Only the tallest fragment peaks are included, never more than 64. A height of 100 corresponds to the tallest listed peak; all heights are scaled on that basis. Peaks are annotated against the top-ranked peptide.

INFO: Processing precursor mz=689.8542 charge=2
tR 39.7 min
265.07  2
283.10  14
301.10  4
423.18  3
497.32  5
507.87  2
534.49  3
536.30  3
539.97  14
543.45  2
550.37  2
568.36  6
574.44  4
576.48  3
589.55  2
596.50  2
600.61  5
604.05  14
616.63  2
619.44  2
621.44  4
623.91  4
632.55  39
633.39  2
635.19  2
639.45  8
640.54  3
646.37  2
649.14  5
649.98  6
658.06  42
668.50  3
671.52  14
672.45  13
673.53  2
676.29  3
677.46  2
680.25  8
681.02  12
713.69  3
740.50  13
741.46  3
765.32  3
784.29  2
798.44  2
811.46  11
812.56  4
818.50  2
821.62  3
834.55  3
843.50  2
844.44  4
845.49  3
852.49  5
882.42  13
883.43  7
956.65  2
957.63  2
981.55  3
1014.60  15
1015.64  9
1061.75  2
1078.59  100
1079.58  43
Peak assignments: b3-H2O at 283.10, b3 at 301.10, y3 at 423.18, b5 at 497.32, y4 at 536.30, y10++ at 539.97, b6-H2O at 550.37, b6 at 568.36, y11++ at 604.05, b7-H2O at 621.44, y12++ at 632.55, b7 at 639.45, b7 M+1 at 640.54, precursor-H2O++ at 681.02, y6 at 740.50, y6 M+1 at 741.46, y7 at 811.46, y7 M+1 at 812.56, b9 at 843.50, y8 at 882.42, y8 M+1 at 883.43, b10 at 956.65, y9 at 981.55, y10 at 1078.59, y10 M+1 at 1079.58
Possible identities:
- DGKPVAAGFLM[Oxidation]EK (almost certain)
Monoisotopic mass: 1377.6962 Da | Precursor mass error: -1.7 ppm | Intensity explained: 63% | Bonds covered: 9 of 12 | Stretches of unproven order: G8-F9, M11-K13

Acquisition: Protease used: trypsin. Spectra were acquired by CID fragmentation; the instrument was LTQ Orbitrap Velos. MS2 resolution: low (0.5 m/z tolerance).